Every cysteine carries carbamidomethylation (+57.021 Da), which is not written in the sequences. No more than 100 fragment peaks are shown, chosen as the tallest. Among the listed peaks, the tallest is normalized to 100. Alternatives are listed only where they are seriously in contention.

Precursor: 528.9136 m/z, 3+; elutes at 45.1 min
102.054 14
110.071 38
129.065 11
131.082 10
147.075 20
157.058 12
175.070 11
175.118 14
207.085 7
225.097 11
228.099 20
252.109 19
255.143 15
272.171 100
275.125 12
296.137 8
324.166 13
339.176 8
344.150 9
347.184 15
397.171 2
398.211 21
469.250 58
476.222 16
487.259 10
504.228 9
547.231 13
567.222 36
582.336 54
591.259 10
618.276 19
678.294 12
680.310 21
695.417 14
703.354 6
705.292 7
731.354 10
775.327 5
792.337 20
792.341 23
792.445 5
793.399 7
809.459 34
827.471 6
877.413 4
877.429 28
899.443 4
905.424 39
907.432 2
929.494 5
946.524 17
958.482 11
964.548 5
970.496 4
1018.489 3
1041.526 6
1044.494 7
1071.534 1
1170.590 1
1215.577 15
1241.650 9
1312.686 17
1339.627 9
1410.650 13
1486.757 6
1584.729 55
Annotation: y1+ at 175.118, y2+ at 272.171, y5+ at 567.222, y6+ at 680.310, y7+ at 793.399, y8+ at 907.432, y9+ at 1044.494, y12+ at 1339.627, y13+ at 1410.650, b2+ at 175.070, b7+ at 678.294, b8+ at 792.337, b9+ at 905.424, b10+ at 1018.489, y2-NH3+ at 255.143, y4-H3PO4+ at 398.211, y5-H3PO4+ at 469.250, y6-H3PO4+ at 582.336, y7-H3PO4+ at 695.417, y8-H3PO4+ at 809.459, y9-H3PO4+ at 946.524, y11-H3PO4+ at 1170.590, y12-H3PO4+ at 1241.650, y13-H3PO4+ at 1312.686, b2-H2O+ at 157.058, b3-H2O+ at 228.099, b8-NH3+ at 775.327, b11-H2O+ at 1071.534, b13-H3PO4+ at 1215.577, a2+ at 147.075, a9+ at 877.429, parent+ at 1584.729, internal-AG at 129.065, internal-SH at 225.097, internal-HN at 252.109, internal-HH at 275.125, internal-ASH at 296.137, immonium H at 110.071
Rank 1: SSAASHHNIIAGS[Phospho]PR
Assignment confidence: 0.99
PTMs: phosphorylation on S13
Formula: C62H102N23O24P
Calculated monoisotopic mass: 1583.7206 Da
Precursor error: -1.0 ppm
Share of listed intensity explained: 76%
Cleavages seen: 9 of 14
Observed mass: 1583.719 Da

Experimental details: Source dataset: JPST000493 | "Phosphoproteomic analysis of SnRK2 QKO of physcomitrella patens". Phosphopeptide analysis by LC-MS/MS on a TripleTOF 5600; identification with Mascot and label-free quantification with Skyline. Enzyme: trypsin. Spectra from TripleTOF 5600.